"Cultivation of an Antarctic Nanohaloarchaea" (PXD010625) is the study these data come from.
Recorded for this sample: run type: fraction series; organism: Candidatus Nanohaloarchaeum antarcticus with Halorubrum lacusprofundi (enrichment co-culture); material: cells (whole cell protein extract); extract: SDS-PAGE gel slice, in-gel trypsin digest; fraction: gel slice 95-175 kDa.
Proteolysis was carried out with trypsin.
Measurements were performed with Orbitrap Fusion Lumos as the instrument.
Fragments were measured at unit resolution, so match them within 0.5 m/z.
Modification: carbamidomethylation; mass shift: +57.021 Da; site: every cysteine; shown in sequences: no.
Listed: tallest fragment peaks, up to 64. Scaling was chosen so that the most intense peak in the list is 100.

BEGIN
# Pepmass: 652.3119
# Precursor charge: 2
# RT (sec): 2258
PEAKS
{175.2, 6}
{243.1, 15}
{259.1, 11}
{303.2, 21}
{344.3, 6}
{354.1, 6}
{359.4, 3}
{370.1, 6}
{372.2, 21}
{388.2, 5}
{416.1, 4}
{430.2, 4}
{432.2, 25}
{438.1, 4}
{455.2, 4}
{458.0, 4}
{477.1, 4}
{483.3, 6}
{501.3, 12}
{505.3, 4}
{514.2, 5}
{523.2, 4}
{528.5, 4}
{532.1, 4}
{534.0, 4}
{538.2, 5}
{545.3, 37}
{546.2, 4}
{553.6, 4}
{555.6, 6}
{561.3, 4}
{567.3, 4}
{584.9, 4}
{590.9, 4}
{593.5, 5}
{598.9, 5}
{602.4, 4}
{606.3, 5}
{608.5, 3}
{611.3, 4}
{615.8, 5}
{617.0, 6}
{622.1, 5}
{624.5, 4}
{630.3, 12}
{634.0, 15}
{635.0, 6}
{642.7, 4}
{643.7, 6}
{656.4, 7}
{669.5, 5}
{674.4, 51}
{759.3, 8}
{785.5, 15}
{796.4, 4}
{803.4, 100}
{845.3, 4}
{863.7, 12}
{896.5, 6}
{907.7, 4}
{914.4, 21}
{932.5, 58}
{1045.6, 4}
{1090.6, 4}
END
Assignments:
175.2: y1 +R
303.2: y3 +GA
432.2: y4 +E
545.3: y5 +I
674.4: y6 +E
803.4: y7 +E
932.5: y8 +E
1045.6: y9 +L
259.1: b2 +[-17.0265]-QF
372.2: b3 +L
501.3: b4 +E
630.3: b5 +E
759.3: b6 +E
656.4: y6-H2O
785.5: y7-H2O
914.4: y8-H2O
483.3: b4-H2O
344.3: a3
546.2: y5 13C
Peptide call: [-17.0265]-QFLEEEIEGAR 99%
Modifications: cyclisation to pyroglutamate on the N-terminus; Monoisotopic mass: 1302.6092 Da; Mass error: +0.0 ppm; Matched intensity: 65%; Cleavages seen: 8 of 10; Neutral mass: 1302.609 Da